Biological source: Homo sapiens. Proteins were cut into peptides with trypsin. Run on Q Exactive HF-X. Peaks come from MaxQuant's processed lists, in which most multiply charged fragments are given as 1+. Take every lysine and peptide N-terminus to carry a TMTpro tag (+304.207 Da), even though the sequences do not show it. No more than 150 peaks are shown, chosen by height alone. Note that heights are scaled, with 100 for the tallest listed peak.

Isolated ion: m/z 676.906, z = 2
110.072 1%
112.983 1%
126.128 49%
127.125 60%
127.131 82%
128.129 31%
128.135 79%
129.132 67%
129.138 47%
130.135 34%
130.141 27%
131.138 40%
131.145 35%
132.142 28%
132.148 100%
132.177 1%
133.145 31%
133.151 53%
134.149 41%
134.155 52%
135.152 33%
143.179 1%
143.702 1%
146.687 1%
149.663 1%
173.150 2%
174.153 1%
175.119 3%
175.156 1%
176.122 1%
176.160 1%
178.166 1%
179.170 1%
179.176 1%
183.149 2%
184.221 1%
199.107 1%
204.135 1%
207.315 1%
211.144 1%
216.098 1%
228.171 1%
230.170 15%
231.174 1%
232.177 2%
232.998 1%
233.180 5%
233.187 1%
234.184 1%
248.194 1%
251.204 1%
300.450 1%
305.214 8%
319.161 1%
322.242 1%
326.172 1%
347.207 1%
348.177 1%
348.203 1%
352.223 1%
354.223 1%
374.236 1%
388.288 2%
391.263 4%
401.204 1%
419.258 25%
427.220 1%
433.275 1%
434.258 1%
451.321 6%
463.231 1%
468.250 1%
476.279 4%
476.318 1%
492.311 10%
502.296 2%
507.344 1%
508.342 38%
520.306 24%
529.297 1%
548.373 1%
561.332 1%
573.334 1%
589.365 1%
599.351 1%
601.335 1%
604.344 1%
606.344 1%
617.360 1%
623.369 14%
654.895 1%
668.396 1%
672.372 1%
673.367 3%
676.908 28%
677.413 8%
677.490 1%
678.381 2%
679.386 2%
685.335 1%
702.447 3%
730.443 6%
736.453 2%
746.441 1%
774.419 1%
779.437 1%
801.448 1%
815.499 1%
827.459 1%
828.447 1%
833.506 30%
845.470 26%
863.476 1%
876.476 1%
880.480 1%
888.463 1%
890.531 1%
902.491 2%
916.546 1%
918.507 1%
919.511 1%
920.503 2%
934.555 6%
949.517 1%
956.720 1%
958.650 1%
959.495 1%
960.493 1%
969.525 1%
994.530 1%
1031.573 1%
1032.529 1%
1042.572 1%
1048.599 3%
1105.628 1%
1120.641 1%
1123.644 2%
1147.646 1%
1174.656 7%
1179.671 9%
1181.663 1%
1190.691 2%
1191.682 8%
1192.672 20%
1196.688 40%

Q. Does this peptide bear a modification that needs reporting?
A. None.

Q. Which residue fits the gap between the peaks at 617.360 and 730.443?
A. Gap: 113.083 | Match: leucine or isoleucine (L/I) | Residue mass: 113.084

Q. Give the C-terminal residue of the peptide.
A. The residue is lysine (K).

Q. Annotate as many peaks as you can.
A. y1 = 451.321, y2 = 508.342, y3 = 623.369, y4 = 736.453, y5 = 833.506, y6 = 934.555, b1 = 419.258, b2 = 520.306, b3 = 617.360, b4 = 730.443, b5 = 845.470, b6 = 902.491, y3-NH3 = 606.344, y5-H2O = 815.499, y6-H2O = 916.546, b2-H2O = 502.296, b3-H2O = 599.351, b5-H2O = 827.459, b5-NH3 = 828.447, a1 = 391.263, a2 = 492.311, a3 = 589.365, a4 = 702.447, prec-NH3 2+ = 668.396, prec 2+ = 676.908, PI-CO internal = 183.149, TP internal = 199.107, PI internal = 211.144, PID internal = 326.172, TPID internal = 427.220, tag ion = 305.214, reporter = 126.128, reporter = 127.125, reporter = 127.131, reporter = 128.129, reporter = 128.135, reporter = 129.132, reporter = 129.138, reporter = 130.135, reporter = 130.141, reporter = 131.138, reporter = 131.145, reporter = 132.142, reporter = 132.148, reporter = 133.145, reporter = 133.151, reporter = 134.149, reporter = 134.155, reporter = 135.152, prec 2+ isotope = 677.413

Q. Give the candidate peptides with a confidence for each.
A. NTPIDGK, 0.99

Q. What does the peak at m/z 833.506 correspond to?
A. The ion y5 accounts for m/z 833.506: the last 5 residues (PIDGK), charge 1+.

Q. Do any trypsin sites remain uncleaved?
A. It has none.

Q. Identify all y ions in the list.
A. y1, y2, y3, y4, y5 and y6.

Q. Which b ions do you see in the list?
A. b1, b2, b3, b4, b5 and b6.